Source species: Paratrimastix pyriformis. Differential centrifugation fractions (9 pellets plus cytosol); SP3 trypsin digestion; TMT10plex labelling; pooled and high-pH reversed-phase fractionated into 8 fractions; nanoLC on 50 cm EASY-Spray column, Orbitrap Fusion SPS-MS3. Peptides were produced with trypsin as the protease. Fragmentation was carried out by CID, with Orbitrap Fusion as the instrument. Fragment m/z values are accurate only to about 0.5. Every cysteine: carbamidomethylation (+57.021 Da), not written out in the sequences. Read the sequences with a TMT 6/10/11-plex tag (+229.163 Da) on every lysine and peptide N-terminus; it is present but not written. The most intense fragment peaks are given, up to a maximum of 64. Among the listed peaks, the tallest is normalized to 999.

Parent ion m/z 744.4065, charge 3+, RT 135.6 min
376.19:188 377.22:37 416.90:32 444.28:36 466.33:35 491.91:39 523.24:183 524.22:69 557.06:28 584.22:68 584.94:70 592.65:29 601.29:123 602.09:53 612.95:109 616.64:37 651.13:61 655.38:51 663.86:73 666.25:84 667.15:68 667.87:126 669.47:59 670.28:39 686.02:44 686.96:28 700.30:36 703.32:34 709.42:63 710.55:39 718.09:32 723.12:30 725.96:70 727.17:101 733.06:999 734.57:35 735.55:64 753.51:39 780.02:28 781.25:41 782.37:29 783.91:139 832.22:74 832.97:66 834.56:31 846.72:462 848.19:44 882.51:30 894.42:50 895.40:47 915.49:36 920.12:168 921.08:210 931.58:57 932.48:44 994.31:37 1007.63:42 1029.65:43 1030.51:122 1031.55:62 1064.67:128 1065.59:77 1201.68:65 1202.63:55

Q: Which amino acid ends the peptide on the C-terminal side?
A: Arginine, R.

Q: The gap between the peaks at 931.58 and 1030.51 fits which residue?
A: Gap 98.93: valine (V), residue mass 99.07.

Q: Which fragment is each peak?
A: 584.22: b9++, 601.29: y10++, 612.95: b10++, 666.25: y5, 669.47: b11++, 700.30: y12++, 703.32: b5, 725.96: b12++, 781.25: y6, 783.91: b13++, 894.42: y7, 931.58: b7, 932.48: b7 isotope, 1007.63: y8, 1030.51: b8, 1031.55: b8 isotope, 1064.67: y9, 1065.59: y9 isotope, 1201.68: y10, 1202.63: y10 isotope

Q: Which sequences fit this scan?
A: ATPGFEVVHGLLDYTLNR
P(correct): 99%

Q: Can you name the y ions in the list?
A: y5, y6, y7, y8, y9, y10 and y12.